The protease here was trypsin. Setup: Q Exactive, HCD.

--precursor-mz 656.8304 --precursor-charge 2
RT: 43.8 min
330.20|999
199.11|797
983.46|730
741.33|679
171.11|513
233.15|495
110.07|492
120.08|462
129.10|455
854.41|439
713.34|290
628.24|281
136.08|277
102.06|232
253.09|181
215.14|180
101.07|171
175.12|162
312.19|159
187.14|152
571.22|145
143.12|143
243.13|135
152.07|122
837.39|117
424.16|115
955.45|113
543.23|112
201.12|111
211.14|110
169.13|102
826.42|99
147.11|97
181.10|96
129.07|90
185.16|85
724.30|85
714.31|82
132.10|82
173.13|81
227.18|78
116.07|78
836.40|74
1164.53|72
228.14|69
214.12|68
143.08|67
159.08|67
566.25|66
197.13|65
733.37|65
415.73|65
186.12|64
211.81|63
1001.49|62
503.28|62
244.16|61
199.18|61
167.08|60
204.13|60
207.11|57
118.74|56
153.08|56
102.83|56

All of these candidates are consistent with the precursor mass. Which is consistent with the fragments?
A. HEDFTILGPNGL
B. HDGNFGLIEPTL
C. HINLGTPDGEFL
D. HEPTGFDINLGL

Choice B, HDGNFGLIEPTL. Matched ions (b and y): 1 for A, 10 for B, 1 for C and 1 for D.

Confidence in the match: near certain
Explained peaks: 102.06 is imm(E); 110.07 is imm(H); 120.08 is imm(F); 132.10 is y1; 143.12 is int GL-CO; 171.11 is int GL; 181.10 is int PT-H2O; 199.11 is int PT; 199.18 is int LI-CO; 215.14 is y2-H2O; 227.18 is int LI; 233.15 is y2; 243.13 is int IE; 253.09 is b2; 312.19 is y3-H2O; 330.20 is y3; 424.16 is b4; 543.23 is a5; 571.22 is b5; 628.24 is b6; 713.34 is a7; 724.30 is b7-NH3; 741.33 is b7; 826.42 is a8; 836.40 is b8-H2O; 837.39 is b8-NH3; 854.41 is b8; 983.46 is b9; 1164.53 is b11-NH3